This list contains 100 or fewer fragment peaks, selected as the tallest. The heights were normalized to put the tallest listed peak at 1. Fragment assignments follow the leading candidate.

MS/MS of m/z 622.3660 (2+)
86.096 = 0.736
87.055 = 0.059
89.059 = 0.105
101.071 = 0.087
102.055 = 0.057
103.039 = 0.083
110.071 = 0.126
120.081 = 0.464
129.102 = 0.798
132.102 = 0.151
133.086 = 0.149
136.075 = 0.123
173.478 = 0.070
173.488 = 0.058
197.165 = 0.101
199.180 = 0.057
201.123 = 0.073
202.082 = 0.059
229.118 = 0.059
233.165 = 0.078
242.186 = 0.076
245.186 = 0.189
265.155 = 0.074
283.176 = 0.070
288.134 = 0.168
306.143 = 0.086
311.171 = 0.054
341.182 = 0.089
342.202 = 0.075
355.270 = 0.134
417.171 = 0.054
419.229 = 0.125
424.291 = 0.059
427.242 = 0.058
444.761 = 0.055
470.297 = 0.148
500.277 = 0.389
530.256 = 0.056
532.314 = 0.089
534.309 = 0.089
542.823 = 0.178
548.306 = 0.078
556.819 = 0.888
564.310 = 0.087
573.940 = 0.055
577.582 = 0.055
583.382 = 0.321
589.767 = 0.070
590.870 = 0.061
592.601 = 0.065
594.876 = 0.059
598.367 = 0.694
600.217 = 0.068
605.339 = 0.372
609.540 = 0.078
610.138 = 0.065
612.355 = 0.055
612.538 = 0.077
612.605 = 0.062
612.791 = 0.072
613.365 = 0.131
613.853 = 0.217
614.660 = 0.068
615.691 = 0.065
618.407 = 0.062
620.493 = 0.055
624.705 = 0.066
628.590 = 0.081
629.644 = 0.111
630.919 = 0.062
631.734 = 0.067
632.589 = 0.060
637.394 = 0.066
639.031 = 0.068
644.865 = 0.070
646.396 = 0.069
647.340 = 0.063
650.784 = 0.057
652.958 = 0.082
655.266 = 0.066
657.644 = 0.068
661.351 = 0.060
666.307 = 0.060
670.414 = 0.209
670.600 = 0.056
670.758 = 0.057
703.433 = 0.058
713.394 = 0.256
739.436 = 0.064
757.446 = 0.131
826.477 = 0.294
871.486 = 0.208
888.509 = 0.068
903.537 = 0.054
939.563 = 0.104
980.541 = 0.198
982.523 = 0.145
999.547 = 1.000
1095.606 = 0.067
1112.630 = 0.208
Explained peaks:
- 86.10: immonium L/I
- 87.06: immonium N
- 101.07: immonium Q
- 132.10: y1
- 242.19: b2
- 245.19: y2
- 342.20: internal-LLD
- 355.27: b3
- 417.17: internal-SSNQ
- 427.24: b8-H2O++
- 470.30: b4
- 500.28: b9++
- 548.31: b10-NH3++
- 556.82: b10++
- 583.38: b5
- 613.37: parent-H2O++
- 613.85: parent-NH3++
- 661.35: y6
- 670.41: b6
- 739.44: b7-H2O
- 757.45: b7
- 871.49: b8
- 982.52: b9-NH3
- 999.55: b9
- 1095.61: b10-NH3
- 1112.63: b10
Likeliest peptide: KLLDLSSNQLI [0.99]
Mass error: -0.7 ppm
Bond coverage: 9 of 10
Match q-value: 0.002
Protein match: Tubulin-specific chaperone E (TBCE, Q15813)

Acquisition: The sample was sourced from Homo sapiens. The sample: run type: fraction series; strain: SK-N-MC expressing HLA-A*02:01; material: cells; health: Ewing sarcoma; treatment: interferon gamma; dose: 100 IU/mL; time: 24 h; extract: HLA class I peptides (bb7.2 immunoprecipitation); fraction: 6. Peptides analyzed as is, no protease digest. The instrument in this experiment was Orbitrap Fusion; ions were fragmented by HCD.